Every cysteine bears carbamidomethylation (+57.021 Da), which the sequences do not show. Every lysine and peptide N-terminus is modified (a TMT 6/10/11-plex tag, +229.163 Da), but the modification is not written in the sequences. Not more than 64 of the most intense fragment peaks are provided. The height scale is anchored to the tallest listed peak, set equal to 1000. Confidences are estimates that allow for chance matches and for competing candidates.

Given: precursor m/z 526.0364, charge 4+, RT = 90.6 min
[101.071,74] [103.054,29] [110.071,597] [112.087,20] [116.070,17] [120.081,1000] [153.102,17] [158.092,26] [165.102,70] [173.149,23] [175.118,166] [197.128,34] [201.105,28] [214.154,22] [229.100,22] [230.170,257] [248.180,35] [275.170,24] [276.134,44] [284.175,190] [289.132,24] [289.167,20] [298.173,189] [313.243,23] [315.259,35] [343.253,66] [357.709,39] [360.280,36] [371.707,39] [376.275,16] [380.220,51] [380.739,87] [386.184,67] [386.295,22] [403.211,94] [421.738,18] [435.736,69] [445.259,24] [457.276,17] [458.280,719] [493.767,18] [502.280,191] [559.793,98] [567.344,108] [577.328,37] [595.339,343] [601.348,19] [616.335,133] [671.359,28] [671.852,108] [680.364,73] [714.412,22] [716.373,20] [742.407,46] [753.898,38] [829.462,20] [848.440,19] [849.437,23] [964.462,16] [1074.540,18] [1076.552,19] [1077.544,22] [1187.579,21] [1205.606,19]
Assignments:
101.071 → imm. Q
110.071 → imm. H
112.087 → imm. R-NH3
120.081 → imm. F
158.092 → y1-NH3+
175.118 → y1+
201.105 → int(PM-CO)
229.100 → int(PM)
230.170 → cleaved tag
276.134 → int(FQ)
289.132 → y2-NH3+
289.167 → b3-H2O++
298.173 → b3++
315.259 → a1+
343.253 → b1+
371.707 → b4++
380.739 → y4++
386.184 → y3-NH3+
403.211 → y3+
435.736 → b5++
445.259 → y5++
458.280 → b2+
493.767 → y6-NH3++
502.280 → y6++
559.793 → y7++
567.344 → a3+
577.328 → b3-H2O+
595.339 → b3+
601.348 → int(NEK)
616.335 → y8++
671.359 → y9-H2O++
671.852 → y9-NH3++
680.364 → y9++
714.412 → a4+
716.373 → int(DNEK)
742.407 → b4+
753.898 → y10++
Possible peptides:
1) IDHFQLDNEKPMR - 99%
Molecular formula: C87[13C]8H151N23[15N]2O26S; Precursor error: -1.3 ppm; Share of listed intensity explained: 85%; Cleavages seen: 11 of 12; Protein: Coiled-coil domain-containing protein 80 (Ccdc80, Q8R2G6); Order taken from the database: P11-M12

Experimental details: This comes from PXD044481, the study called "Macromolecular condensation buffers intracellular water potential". The sample was obtained from Mus musculus. Sample conditions: material: primary lung fibroblasts; tmt channels: control, hypoosmotic, hyperosmotic, low temperature, high temperature (duplicates) mixed in one run. The proteins were cleaved with trypsin. MS2 spectra: HCD, acquired on Q Exactive.